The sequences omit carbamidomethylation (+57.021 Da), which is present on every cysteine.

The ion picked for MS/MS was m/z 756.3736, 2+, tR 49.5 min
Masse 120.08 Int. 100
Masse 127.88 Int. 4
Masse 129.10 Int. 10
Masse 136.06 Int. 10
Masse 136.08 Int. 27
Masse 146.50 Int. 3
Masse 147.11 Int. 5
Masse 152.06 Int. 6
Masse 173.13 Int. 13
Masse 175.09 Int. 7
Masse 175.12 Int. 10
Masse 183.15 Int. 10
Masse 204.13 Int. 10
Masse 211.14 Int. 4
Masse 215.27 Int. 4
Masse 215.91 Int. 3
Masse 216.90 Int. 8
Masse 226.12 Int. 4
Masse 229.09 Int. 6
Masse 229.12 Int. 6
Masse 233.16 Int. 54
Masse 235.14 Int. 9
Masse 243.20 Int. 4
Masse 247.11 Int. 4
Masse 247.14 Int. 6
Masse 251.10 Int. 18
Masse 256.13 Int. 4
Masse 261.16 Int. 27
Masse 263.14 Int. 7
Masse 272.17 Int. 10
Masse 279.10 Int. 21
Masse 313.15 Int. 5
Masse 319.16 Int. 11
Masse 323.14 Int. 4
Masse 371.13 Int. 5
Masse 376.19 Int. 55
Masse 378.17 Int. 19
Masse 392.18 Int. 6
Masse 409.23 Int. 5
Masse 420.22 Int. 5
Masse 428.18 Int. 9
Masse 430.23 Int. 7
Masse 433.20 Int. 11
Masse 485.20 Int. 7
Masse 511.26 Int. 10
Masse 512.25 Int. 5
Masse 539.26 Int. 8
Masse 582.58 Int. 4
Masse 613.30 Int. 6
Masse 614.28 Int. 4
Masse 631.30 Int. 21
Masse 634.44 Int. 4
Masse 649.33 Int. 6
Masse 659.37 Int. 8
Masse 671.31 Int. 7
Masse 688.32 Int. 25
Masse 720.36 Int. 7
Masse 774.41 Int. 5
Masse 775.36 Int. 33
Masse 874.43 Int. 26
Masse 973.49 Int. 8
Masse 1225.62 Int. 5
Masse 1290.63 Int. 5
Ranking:
  FLDYVVSGPTNDGK, probability 99%
Modifications: none; Theoretical neutral mass: 1510.7304 Da; Precursor mass error: +1.5 ppm; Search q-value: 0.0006; Precursor neutral mass: 1510.733 Da
Ion assignments: 120.08 -> immonium F | 129.10 -> y1-H2O | 136.08 -> immonium Y | 147.11 -> y1 | 204.13 -> y2 | 229.12 -> internal LD | 233.16 -> a2 | 235.14 -> internal YV-CO | 251.10 -> internal DY-CO | 256.13 -> internal GPT | 261.16 -> b2 | 263.14 -> internal YV | 279.10 -> internal DY | 313.15 -> internal PTN | 319.16 -> y3 | 376.19 -> b3 | 378.17 -> internal DYV | 392.18 -> internal LDY | 428.18 -> internal PTND | 433.20 -> y4 | 485.20 -> internal PTNDG | 511.26 -> a4 | 539.26 -> b4 | 613.30 -> y6-H2O | 614.28 -> y6-NH3 | 631.30 -> y6 | 671.31 -> y7-NH3 | 688.32 -> y7 | 775.36 -> y8 | 874.43 -> y9 | 973.49 -> y10

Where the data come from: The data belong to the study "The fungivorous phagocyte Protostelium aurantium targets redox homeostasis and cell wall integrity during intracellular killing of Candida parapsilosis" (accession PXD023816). Species in the dataset: Lodderomyces parapsilosis and Planoprotostelium fungivorum. The digestion used trypsin. MS/MS acquired on Q Exactive HF.